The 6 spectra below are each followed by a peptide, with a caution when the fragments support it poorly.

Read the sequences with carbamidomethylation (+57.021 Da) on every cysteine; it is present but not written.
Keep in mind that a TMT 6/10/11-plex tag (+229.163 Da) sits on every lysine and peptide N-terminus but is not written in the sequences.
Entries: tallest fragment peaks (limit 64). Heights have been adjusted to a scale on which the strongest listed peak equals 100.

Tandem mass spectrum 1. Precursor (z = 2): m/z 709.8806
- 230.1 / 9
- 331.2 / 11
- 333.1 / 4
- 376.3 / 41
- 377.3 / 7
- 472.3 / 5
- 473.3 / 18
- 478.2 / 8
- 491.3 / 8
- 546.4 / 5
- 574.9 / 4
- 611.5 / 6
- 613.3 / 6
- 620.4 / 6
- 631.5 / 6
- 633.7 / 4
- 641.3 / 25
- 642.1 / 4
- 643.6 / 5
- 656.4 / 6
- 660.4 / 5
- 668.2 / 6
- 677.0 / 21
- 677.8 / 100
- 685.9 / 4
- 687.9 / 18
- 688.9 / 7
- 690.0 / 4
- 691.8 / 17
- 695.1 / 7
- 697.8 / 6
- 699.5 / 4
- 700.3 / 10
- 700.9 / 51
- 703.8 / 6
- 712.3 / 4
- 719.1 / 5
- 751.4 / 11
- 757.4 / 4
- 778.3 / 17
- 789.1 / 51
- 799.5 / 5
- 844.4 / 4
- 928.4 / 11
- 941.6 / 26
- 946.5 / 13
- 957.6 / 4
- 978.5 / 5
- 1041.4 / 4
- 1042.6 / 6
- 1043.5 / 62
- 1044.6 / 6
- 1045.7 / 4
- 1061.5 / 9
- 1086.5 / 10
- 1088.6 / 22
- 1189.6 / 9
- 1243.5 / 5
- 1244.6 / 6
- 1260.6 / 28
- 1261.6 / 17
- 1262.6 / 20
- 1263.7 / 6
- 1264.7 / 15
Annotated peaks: 331.2 (b1), 376.3 (y1), 377.3 (y1 iso1), 473.3 (y2-H2O), 478.2 (b2), 491.3 (y2), 613.3 (a3), 620.4 (y3), 641.3 (b3), 642.1 (b3 iso1), 700.9 (parent-H2O++), 712.3 (b4), 778.3 (y5), 799.5 (b5), 928.4 (b6), 941.6 (y6), 1043.5 (b7), 1044.6 (b7 iso1), 1088.6 (y7)
Likeliest peptide: TFYASEDK, very high

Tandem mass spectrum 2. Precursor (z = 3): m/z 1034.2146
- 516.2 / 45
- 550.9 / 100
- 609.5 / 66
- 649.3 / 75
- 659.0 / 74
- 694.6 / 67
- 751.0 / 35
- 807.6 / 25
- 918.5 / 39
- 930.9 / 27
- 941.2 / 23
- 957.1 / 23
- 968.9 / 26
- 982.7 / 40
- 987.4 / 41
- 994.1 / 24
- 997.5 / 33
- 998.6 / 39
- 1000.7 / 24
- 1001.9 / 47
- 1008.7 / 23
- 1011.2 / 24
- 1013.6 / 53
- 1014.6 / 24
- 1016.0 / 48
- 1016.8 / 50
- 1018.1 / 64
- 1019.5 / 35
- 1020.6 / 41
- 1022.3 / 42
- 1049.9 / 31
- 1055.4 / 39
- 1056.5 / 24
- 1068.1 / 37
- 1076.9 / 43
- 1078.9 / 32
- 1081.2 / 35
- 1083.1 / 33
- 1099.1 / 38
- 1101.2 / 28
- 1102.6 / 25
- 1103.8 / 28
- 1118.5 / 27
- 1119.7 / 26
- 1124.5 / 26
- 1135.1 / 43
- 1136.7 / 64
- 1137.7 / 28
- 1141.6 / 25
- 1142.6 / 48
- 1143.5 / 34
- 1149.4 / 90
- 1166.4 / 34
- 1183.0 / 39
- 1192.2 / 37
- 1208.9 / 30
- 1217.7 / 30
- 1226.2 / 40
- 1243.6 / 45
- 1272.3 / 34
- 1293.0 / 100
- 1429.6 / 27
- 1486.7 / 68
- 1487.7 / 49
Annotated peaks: 516.2 (y5), 649.3 (b4), 807.6 (b14++), 918.5 (y9), 1055.4 (y10), 1056.5 (y10 iso1), 1118.5 (b9), 1124.5 (y11-H2O), 1135.1 (b20++), 1142.6 (y11), 1143.5 (y11 iso1), 1217.7 (b10), 1226.2 (y24++), 1243.6 (y12), 1293.0 (b23++), 1429.6 (y13), 1486.7 (y14), 1487.7 (y14 iso1)
Likeliest peptide: NSAFPTGTIVVALLGWTSHSISDGNGLR via the M+1 peak, high

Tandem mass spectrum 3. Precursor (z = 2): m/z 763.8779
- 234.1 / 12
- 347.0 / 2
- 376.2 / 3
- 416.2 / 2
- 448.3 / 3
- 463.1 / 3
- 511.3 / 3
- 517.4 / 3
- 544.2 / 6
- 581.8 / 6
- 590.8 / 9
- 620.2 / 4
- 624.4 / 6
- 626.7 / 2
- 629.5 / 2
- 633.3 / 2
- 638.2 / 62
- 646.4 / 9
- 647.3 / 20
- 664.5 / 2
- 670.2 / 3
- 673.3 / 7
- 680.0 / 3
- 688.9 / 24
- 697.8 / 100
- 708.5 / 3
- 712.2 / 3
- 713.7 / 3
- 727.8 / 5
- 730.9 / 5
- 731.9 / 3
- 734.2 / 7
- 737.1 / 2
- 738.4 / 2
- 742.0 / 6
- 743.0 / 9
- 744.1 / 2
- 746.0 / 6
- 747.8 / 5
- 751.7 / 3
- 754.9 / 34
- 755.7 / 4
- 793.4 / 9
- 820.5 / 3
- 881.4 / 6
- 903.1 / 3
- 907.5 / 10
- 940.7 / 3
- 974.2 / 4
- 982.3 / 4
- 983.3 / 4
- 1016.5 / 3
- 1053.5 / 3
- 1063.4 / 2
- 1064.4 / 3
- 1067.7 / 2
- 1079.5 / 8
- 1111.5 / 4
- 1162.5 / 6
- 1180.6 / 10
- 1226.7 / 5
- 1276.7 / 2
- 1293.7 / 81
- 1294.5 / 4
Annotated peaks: 234.1 (y2), 347.0 (y3), 416.2 (b2), 448.3 (y4), 517.4 (b3), 620.2 (y6), 646.4 (b4), 734.2 (y7), 754.9 (parent-H2O++), 793.4 (b5), 881.4 (y8), 907.5 (b6), 1079.5 (b8), 1111.5 (y10), 1162.5 (b9-H2O), 1180.6 (b9), 1276.7 (b10-NH3), 1293.7 (b10), 1294.5 (b10 iso1)
Likeliest peptide: SVTEFNGDTITN, very high

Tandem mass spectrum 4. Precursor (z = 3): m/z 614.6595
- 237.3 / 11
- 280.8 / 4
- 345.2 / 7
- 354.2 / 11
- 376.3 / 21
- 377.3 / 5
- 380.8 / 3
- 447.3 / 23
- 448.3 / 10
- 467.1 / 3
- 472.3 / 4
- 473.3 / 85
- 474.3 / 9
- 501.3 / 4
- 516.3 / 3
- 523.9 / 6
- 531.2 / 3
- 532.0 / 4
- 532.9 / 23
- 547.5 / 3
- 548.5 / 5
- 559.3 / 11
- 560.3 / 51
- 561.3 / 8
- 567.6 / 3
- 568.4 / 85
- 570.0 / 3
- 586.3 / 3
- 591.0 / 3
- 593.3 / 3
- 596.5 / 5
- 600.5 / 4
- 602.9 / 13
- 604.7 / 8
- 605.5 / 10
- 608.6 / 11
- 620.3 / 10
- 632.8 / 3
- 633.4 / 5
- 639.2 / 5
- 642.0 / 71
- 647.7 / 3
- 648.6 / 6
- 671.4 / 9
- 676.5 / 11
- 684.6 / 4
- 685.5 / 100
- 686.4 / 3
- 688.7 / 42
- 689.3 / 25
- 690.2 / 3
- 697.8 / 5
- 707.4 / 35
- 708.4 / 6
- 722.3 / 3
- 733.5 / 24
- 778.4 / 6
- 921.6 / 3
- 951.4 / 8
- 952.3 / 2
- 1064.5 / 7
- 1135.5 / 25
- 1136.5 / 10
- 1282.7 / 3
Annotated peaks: 237.3 (y2++), 280.8 (y3++), 354.2 (y4++), 376.3 (y1), 377.3 (y1 iso1), 473.3 (y2), 523.9 (b7-H2O++), 532.9 (b7++), 559.3 (b8-H2O++), 560.3 (y3), 568.4 (b8++), 602.9 (y9-H2O++), 608.6 (parent-H2O+++), 620.3 (b3), 632.8 (b9-H2O++), 642.0 (b9++), 676.5 (y10++ or b10-H2O++), 685.5 (b10++), 689.3 (y4-H2O), 690.2 (y4-H2O iso1), 707.4 (y4), 708.4 (y4 iso1), 778.4 (y5), 951.4 (b6), 952.3 (b6 iso1), 1064.5 (b7), 1135.5 (b8), 1136.5 (b8 iso1), 1282.7 (b9)
Likeliest peptide: NFETN[Deamidated]DLAFSPK, low; alternatively N[Deamidated]FETNDLAFSPK, very low
Too few site-determining ions to place the modification firmly.

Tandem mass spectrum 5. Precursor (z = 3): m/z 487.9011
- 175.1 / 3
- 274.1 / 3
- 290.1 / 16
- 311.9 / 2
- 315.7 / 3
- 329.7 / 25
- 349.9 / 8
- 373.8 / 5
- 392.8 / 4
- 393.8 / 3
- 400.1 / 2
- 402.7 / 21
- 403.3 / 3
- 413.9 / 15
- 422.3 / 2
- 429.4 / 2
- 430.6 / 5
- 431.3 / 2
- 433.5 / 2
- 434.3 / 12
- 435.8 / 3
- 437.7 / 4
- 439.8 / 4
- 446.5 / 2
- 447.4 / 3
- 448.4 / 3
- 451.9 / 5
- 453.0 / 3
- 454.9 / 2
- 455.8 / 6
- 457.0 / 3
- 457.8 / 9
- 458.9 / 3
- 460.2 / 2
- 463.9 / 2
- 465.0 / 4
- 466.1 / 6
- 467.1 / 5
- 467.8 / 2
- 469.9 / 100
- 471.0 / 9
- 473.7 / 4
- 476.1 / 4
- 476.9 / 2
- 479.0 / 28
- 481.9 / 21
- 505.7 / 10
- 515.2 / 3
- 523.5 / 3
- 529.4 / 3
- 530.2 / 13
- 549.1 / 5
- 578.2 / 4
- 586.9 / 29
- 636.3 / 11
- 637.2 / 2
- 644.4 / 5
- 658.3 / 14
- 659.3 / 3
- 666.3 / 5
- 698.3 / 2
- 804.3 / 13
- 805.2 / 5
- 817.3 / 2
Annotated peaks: 175.1 (y1), 290.1 (y2), 329.7 (b3++), 402.7 (y8++), 413.9 (b5++), 481.9 (parent-H2O+++), 530.2 (b2), 549.1 (y5), 586.9 (b9++), 636.3 (y6), 637.2 (y6 iso1), 658.3 (b3), 659.3 (b3 iso1), 804.3 (y8), 805.2 (y8 iso1)
Likeliest peptide: YHQPASSGDDR, very high

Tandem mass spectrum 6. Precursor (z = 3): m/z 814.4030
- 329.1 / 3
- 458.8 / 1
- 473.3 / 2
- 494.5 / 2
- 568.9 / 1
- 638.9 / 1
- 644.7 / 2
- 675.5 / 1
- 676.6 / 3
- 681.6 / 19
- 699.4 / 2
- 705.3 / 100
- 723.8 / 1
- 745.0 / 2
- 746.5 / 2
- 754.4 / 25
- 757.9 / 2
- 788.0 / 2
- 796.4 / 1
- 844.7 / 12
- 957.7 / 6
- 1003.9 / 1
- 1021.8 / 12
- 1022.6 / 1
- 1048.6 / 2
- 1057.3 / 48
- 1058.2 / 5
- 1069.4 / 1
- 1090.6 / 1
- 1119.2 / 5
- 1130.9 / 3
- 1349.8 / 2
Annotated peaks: 329.1 (y2), 494.5 (b7++), 699.4 (y11++), 705.3 (b17+++), 754.4 (y6), 844.7 (b13++), 957.7 (b15++), 1021.8 (b16++), 1057.3 (b17++), 1130.9 (b18++)
Likeliest peptide: GFQQILAGDYDHLPEQAFY, high

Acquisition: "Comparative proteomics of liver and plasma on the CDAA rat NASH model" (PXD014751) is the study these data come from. The sample originates from Rattus norvegicus. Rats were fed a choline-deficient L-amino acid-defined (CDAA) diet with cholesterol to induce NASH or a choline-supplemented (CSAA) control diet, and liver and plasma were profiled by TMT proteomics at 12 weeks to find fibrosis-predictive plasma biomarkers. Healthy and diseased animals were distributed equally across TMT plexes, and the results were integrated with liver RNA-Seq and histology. Proteins were digested with trypsin. The measurements used Orbitrap Fusion Lumos as the mass spectrometer and CID for fragmentation. Low-resolution MS/MS; allow 0.5 m/z on fragment masses.